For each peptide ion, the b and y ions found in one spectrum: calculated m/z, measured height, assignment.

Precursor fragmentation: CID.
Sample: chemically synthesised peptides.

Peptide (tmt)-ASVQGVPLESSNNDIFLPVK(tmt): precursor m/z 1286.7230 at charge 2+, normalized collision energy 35
376.276 7 y1
388.239 5 b2
475.344 3 y2
487.308 8 b3
572.397 78 y3
615.366 20 b4
672.388 42 b5
685.481 19 y4
771.456 86 b6
832.549 15 y5
868.509 2 b7
945.633 28 y6
981.593 6 b8
1043.573 2 y17^2
1060.660 3 y7
1110.636 22 b9
1174.703 4 y8
1197.668 5 b10
1375.778 8 y10
1398.743 6 b12
1462.810 19 y11
1512.786 6 b13
1591.853 7 y12
1627.812 33 b14
1704.937 3 y13
1740.897 17 b15
1801.990 100 y14
1887.965 20 b16
1901.058 3 y15
1958.080 9 y16

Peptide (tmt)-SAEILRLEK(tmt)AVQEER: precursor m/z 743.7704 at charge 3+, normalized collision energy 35
304.162 20 y2
317.202 3 b1
388.239 3 b2
450.279 8 b6^2
506.821 2 b7^2
517.282 12 b3
544.817 4 y7^2
561.263 3 y4
571.343 17 b8^2
609.338 2 y8^2
630.366 7 b4
660.331 2 y5
665.880 7 y9^2
731.368 4 y6
749.971 4 b9^2
785.490 4 b10^2
800.473 4 y11^2
835.024 13 b11^2
857.015 20 y12^2
899.551 29 b6
921.536 4 y13^2
957.055 10 y14^2
963.575 100 b13^2
1012.635 2 b7
1028.096 23 b14^2
1088.626 6 y7
1141.678 3 b8
1330.753 7 y9

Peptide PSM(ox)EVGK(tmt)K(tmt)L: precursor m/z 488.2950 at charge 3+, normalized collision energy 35
185.092 6 b2
332.127 4 b3
423.812 19 y3^2
452.323 100 y4^2
461.170 29 b4
501.857 67 y5^2
560.238 12 b5
566.379 49 y6^2
617.260 3 b6
639.896 74 y7^2
666.391 1 b8^2
683.412 72 y8^2

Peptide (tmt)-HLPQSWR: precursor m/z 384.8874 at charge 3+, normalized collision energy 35
175.119 7 y1
184.118 1 b1^2
224.619 4 y3^2
240.660 5 b2^2
289.187 4 b3^2
337.174 100 y5^2
353.216 16 b4^2
361.198 4 y2
367.229 43 b1
393.716 4 y6^2
448.230 24 y3
480.313 64 b2
489.772 1 b6^2
576.289 13 y4
577.366 4 b3
673.342 17 y5

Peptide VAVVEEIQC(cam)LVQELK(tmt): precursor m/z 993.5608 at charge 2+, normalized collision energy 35
369.250 2 b4
376.276 100 y1
489.360 50 y2
498.292 4 b5
559.826 2 y7^2
618.402 49 y3
623.855 2 y8^2
627.335 11 b6
680.397 1 y9^2
740.419 22 b7
746.461 74 y4
809.440 3 y11^2
845.529 31 y5
858.974 7 y12^2
868.477 17 b8
908.508 5 y13^2
944.027 16 y14^2
958.613 16 y6
1028.508 10 b9
1118.644 25 y7
1141.592 16 b10
1240.661 30 b11
1246.703 21 y8
1359.787 6 y9
1368.719 9 b12
1488.829 3 y10
1497.762 16 b13
1610.846 22 b14
1617.872 2 y11

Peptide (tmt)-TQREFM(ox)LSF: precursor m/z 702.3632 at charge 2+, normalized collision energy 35
253.118 12 y2
331.218 9 b1
366.202 3 y3
372.714 10 b4^2
446.248 14 b5^2
459.276 8 b2
513.238 2 y4
519.766 41 b6^2
537.258 5 y8^2
576.308 48 b7^2
615.378 11 b3
619.824 100 b8^2
660.306 5 y5
744.420 16 b4
891.489 10 b5
945.450 5 y7
1038.524 9 b6
1073.508 8 y8
1151.608 7 b7
1238.640 2 b8